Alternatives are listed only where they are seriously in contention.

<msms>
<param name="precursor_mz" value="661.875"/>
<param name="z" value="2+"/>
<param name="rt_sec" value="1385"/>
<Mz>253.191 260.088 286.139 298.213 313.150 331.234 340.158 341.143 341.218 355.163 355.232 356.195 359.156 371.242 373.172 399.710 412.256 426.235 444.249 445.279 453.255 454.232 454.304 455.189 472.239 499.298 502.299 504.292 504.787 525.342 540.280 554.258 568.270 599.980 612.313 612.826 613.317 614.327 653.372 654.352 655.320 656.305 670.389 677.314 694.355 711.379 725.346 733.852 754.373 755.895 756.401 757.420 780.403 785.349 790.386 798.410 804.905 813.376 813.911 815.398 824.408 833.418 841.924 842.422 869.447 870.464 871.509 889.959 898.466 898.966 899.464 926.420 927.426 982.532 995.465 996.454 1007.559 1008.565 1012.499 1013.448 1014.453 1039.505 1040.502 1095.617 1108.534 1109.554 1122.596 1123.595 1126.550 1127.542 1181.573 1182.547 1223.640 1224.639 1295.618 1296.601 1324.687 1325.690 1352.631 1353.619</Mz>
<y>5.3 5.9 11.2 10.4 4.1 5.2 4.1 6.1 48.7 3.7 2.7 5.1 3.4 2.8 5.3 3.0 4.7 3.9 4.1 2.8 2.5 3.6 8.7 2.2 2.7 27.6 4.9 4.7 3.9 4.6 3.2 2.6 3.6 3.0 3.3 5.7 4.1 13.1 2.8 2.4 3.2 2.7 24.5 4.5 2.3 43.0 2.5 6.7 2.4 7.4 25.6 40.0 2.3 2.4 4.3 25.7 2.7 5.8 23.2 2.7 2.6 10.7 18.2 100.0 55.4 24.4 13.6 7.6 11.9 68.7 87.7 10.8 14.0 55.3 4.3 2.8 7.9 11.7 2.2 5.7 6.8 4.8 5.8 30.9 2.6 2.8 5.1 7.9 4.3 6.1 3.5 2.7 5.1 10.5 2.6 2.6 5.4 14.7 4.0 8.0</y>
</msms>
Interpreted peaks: 371.242 (y3), 499.298 (y5), 614.327 (y6), 711.379 (y7), 356.195 (y7^2+), 798.410 (y8), 399.710 (y8^2+), 869.447 (y9), 982.532 (y10), 1095.617 (y11), 341.218 (b3), 454.304 (b4), 525.342 (b5), 694.355 (y7-NH3), 780.403 (y8-H2O), 298.213 (IIA internal), 341.143 (PN(deam)GA internal)
Putative peptide: NIIIASPN(deam)GAPVR
Assignment confidence: very high
Not ruled out: none in contention
PTMs: deamidation on N8
Chemical formula: C58H99N17O18
Theoretical neutral mass: 1321.7354 Da
Share of listed intensity explained: 30%
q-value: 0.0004
Measured neutral mass: 1321.735 Da

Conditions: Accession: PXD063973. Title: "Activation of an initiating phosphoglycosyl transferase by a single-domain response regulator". The sample under study is from Myxococcus xanthus DK 1622. Sample details: strain: DK1622 background; material: cells. For digestion, trypsin was used. Instrument: Orbitrap Exploris 480 (fragmentation by HCD).